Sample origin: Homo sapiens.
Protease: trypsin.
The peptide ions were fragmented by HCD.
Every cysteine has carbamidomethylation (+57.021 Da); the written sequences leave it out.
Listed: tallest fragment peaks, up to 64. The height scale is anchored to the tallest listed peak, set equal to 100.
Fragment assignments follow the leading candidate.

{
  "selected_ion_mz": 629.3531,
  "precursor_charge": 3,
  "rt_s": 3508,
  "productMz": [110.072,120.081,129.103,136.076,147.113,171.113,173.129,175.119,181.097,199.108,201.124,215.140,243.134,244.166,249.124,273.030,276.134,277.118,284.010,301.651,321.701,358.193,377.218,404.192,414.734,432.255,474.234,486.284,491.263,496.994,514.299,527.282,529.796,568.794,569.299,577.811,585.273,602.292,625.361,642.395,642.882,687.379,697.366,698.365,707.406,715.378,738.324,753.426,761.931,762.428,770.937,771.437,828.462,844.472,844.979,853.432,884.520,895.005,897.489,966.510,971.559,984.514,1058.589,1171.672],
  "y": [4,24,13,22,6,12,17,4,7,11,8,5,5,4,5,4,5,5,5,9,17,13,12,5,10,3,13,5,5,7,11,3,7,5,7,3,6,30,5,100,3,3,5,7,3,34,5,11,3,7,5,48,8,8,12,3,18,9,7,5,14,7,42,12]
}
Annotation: imm. F (120.081); y1-H2O (129.103); y1 (147.113); a2 (171.113); int(LS-CO) (173.129); b2-H2O (181.097); b2 (199.108); int(LS) (201.124); int(IE-CO) (215.140); int(IE) (243.134); int(TF) (249.124); int(FQ) (276.134); y5(2+) (321.701); y6-H2O(2+) (377.218); int(FQQ) (404.192); y3 (432.255); b4 (474.234); y8(2+) (486.284); y13(3+) (514.299); y9(2+) (529.796); b5-NH3 (585.273); b5 (602.292); y5-NH3 (625.361); y5 (642.395); y11(2+) (642.882); a6 (687.379); b6-H2O (697.366); b6 (715.378); y6-H2O (753.426); y13-H2O(2+) (761.931); y13-NH3(2+) (762.428); y13(2+) (770.937); y6 (771.437); b7 (828.462); y14(2+) (844.472); y14(2+) iso1 (844.979); y7 (884.520); y15(2+) (895.005); b8-H2O (897.489); y8 (971.559); b9-H2O (984.514); y9 (1058.589); y10 (1171.672)
Candidates, best first:
1) PTFQQLLSSIEPLREK (prob. 99%)
Modifications: none
Formula: C85H140N22O26
Monoisotopic mass: 1885.0309 Da
Mass error: +3.5 ppm
Bonds covered: 13 of 15
From protein: Cytoplasmic tyrosine-protein kinase BMX (BMX, P51813)
Organism: Homo sapiens